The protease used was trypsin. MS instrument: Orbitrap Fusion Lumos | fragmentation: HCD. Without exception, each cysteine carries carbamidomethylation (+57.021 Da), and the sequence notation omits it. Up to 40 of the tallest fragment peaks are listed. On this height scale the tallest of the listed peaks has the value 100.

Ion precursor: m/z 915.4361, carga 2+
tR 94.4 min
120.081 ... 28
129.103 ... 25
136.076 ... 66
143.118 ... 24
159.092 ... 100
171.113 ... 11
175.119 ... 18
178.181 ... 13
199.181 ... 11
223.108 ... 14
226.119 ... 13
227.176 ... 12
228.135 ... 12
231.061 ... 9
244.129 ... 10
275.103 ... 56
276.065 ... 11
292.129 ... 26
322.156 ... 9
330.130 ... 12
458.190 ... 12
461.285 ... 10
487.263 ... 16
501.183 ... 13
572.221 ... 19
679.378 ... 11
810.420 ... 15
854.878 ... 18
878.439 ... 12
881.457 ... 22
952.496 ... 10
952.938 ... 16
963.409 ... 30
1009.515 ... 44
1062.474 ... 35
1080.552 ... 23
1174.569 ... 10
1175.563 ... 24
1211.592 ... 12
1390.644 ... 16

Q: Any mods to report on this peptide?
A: None to report.

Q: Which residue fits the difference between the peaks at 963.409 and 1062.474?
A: The gap comes to 99.065. The residue that fits is valine (V), residue mass 99.068.

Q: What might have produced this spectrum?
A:
- DDVQFDKDVLISYWS | 99%

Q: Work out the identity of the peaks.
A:
  120.08 Imm-F
  136.08 Imm-Y
  159.09 Imm-W
  199.18 int(LI-CO)
  227.18 int(LI)
  228.14 int(VQ)
  231.06 b2
  244.13 int(DK)
  292.13 y2
  330.13 b3
  458.19 b4
  963.41 b8
  1062.47 b9
  1175.56 b10